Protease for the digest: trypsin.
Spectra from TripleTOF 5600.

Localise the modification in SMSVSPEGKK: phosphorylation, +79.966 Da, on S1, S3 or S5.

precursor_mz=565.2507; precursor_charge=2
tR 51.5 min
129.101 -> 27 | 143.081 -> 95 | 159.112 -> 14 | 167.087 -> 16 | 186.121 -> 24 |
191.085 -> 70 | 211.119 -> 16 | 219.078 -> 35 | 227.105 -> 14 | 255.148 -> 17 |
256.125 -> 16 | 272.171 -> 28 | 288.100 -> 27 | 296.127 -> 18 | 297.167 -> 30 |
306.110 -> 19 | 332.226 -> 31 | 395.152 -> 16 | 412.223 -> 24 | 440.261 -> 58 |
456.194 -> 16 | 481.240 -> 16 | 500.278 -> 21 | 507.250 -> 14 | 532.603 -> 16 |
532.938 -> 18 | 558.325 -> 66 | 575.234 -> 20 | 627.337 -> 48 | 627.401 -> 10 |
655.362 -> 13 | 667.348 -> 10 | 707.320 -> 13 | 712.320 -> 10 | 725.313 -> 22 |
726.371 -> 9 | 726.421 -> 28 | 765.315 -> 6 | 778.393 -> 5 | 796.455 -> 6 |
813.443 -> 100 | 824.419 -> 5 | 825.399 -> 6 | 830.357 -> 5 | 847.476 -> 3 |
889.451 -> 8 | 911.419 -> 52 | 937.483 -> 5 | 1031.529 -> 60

The peptide is SMSVS[Phospho]PEGKK, with the modification on S5. When tested against b3 at 306.110 and y6 at 725.313, the placement at S5 holds and the placement at S3 does not. Evidence: b2 at 219.078, y6 at 725.313 and y8 at 911.419. Fits S5. Does not fit S1.

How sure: 0.99
Peak labels:
813.443 y8-H3PO4
191.085 a2
558.325 y5
911.419 y8
627.337 y6-H3PO4
219.078 b2
332.226 y3
726.421 y7-H3PO4
129.101 y1-H2O
288.100 b3-H2O
186.121 int. GK
725.313 y6
306.110 b3
707.320 y6-H2O